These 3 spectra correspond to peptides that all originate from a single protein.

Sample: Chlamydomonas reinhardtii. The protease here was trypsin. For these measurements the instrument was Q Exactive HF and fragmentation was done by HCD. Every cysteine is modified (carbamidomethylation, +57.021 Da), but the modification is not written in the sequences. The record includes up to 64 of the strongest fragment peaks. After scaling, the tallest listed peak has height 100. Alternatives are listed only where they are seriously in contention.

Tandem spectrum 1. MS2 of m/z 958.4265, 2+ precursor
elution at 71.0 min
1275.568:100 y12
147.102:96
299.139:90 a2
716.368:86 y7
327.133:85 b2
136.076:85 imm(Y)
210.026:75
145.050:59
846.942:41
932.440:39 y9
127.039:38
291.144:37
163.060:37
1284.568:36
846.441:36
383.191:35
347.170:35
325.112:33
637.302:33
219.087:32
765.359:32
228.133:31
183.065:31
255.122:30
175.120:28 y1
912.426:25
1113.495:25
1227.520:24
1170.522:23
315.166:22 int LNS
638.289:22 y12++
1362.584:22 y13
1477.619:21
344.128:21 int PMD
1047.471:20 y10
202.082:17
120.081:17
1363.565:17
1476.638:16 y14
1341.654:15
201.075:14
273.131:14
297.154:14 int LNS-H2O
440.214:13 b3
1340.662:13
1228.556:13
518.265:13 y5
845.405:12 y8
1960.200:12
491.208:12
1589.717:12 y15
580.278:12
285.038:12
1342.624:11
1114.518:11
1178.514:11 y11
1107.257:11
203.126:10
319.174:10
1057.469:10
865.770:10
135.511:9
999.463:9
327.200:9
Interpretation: YYLNSPMDSEPTGNTAR [99%]

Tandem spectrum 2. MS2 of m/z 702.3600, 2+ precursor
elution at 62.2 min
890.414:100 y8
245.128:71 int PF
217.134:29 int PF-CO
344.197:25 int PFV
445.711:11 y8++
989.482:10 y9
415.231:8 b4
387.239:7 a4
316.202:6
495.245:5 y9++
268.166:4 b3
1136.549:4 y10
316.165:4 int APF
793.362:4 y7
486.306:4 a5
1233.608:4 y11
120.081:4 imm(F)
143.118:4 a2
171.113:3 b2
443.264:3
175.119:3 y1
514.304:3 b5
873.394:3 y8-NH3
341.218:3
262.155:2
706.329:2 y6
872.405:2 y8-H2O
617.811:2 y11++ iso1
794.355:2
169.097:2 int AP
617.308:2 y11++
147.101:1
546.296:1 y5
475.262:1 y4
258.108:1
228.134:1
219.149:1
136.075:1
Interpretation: VAPFVPSCATQAR [99%]

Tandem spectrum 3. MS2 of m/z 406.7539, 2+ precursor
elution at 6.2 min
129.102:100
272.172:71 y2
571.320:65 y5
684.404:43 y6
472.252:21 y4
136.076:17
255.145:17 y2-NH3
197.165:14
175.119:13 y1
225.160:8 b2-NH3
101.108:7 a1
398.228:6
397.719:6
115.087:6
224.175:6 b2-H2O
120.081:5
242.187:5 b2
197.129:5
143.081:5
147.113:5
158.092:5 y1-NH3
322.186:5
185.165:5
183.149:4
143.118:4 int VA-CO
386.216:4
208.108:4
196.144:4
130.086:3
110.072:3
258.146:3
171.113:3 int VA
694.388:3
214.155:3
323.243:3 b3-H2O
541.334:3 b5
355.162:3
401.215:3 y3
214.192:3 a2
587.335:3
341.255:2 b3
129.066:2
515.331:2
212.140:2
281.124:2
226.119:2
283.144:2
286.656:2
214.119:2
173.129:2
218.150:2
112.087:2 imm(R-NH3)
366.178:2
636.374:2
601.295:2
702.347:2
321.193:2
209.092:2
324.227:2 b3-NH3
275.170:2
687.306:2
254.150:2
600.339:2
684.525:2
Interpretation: KLVAEPR [99%]

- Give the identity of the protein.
  Uncharacterized protein (CHLRE_02g092800v5, A8I9F3).

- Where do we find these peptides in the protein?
  KLVAEPR (55-61), VAPFVPSCATQAR (131-143), YYLNSPMDSEPTGNTAR (150-166).

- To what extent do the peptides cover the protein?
  In residues: 37 of 185, or 20%.